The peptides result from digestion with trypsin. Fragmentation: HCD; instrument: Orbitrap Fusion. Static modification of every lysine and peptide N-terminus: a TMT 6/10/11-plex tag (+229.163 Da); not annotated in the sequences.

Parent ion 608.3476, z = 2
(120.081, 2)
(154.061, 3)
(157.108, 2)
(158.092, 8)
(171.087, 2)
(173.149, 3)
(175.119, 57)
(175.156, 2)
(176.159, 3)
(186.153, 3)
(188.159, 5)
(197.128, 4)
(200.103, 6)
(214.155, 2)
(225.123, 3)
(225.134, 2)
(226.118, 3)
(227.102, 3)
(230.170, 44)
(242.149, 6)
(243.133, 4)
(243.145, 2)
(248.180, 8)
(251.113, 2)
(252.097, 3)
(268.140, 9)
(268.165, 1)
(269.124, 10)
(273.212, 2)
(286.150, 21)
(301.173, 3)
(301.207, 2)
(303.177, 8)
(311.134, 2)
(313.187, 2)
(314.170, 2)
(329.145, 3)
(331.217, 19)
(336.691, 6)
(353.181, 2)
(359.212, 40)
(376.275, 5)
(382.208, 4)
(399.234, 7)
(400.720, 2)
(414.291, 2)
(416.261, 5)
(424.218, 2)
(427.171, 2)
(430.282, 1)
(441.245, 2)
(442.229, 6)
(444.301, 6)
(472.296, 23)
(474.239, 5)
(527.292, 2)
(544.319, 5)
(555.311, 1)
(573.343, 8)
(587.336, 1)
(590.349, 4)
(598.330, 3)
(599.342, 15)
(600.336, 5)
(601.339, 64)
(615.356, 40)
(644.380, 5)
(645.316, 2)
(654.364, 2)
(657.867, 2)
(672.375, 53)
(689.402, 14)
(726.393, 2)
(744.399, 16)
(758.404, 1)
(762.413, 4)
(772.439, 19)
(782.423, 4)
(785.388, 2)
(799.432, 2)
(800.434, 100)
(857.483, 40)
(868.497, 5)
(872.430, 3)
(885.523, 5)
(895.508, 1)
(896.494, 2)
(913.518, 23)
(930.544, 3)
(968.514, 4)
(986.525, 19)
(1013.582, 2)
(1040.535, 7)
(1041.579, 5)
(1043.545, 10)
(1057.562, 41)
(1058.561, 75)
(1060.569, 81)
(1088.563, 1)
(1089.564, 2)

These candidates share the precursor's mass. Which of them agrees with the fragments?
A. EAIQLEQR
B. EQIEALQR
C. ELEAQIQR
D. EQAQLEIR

C, which is ELEAQIQR. Ion matches (b and y): 6 for A, 8 for B, 14 for C and 4 for D.

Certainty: 99%
Interpreted peaks:
800.434	b5
601.339	b3
175.119	y1
672.375	b4
230.170	cleaved tag
359.212	b1
857.483	y7
615.356	y5
913.518	b6
472.296	b2
286.150	y2-NH3
772.439	a5
331.217	a1
744.399	y6
599.342	parent-H2O 2+
573.343	a3
303.177	y2
158.092	y1-NH3
399.234	y3-NH3
444.301	a2
200.103	AQ internal
242.149	QI internal
442.229	LEAQ internal
416.261	y3
644.380	a4
544.319	y4
885.523	a6
1041.579	b7
243.133	LE internal
782.423	b5-H2O
329.145	EAQ internal
598.330	y5-NH3
225.123	LE-H2O internal
654.364	b4-H2O
441.245	AQIQ internal
314.170	LEA internal
527.292	y4-NH3
311.134	EAQ-H2O internal
1013.582	a7
896.494	b6-NH3
726.393	y6-H2O
157.108	y1-H2O
313.187	AQI internal
214.155	QI-CO internal
895.508	b6-H2O